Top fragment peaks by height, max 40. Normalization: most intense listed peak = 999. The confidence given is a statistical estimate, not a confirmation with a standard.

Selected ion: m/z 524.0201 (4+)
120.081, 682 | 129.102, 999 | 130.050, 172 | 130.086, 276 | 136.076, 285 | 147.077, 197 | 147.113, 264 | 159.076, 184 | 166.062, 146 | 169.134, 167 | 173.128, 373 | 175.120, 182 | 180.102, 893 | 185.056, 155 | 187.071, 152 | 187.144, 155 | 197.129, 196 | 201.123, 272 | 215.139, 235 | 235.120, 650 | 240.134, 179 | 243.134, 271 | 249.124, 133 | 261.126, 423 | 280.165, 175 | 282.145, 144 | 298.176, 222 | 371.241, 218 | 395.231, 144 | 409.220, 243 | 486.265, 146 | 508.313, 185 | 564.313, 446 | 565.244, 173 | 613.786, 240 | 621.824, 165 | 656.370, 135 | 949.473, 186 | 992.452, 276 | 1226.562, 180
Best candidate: LM(ox)VPPSLIPHSDEEEQKK
Posterior probability: 60%
Not ruled out: other, 40%
Neutral mass: 2092.051 Da
Ions assigned:
129.102 y1-H2O
130.086 y1-NH3
147.113 y1
197.129 b2-CH4SO
261.126 b2
613.786 y10++
992.452 y8
1226.562 y10

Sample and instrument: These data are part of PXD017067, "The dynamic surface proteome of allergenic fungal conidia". Experimental condition: organism: Alternaria alternata; material: resting conidia. Proteins were subjected to digestion with trypsin. Spectra from Q Exactive.